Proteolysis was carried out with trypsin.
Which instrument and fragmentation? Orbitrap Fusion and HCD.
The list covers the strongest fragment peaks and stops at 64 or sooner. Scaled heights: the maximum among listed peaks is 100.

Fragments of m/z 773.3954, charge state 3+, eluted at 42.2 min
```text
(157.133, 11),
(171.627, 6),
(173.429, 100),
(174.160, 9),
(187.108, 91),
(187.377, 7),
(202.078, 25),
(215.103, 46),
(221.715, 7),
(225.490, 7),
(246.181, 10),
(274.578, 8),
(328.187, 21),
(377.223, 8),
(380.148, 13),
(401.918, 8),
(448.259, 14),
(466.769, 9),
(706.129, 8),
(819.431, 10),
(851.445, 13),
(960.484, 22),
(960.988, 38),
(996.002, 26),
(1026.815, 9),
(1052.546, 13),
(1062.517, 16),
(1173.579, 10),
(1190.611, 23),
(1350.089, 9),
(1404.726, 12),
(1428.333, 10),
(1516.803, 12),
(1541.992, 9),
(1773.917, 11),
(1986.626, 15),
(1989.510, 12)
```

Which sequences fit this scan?
1. DVLASMGQLNVKNEELEAMVK [0.99]

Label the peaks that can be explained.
[(246.181, "y2 +VK"), (377.223, "y3 +M"), (448.259, "y4 +A"), (819.431, "y7 +ELE"), (1062.517, "y9 +NE"), (1190.611, "y10 +K"), (1516.803, "y13 +LNV"), (851.445, "y15++ +GQ"), (960.484, "y17++ +SM"), (996.002, "y18++ +A"), (1052.546, "y19++ +L"), (215.103, "b2 +DV"), (328.187, "b3 +L"), (1173.579, "y10-NH3"), (187.108, "a2"), (960.988, "y17++ 13C")]